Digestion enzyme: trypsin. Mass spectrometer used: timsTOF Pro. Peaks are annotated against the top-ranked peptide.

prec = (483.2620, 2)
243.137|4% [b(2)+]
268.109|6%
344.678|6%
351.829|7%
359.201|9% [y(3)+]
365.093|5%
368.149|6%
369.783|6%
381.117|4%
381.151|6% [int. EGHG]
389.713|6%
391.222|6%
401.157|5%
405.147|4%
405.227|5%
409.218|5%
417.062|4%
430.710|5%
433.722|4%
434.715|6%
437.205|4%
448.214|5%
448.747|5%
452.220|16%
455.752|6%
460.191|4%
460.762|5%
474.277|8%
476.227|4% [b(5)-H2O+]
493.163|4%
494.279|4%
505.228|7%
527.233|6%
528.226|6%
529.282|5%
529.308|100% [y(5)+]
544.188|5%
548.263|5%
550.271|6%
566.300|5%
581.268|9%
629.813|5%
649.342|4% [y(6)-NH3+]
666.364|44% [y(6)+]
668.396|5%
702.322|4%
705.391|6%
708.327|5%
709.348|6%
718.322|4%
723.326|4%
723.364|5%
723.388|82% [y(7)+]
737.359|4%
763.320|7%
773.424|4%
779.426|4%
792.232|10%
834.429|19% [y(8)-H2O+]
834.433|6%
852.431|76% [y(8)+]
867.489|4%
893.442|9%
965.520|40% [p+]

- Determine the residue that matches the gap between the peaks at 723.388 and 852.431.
  Here the gap is 129.043, a match for glutamate (E) with its residue mass of 129.043.

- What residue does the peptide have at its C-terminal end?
  The residue is arginine (R).

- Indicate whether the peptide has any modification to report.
  No modification to report.

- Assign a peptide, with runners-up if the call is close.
  IEGHGLSPR
Assignment confidence: 99%
Runners-up: none close

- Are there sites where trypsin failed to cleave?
  No.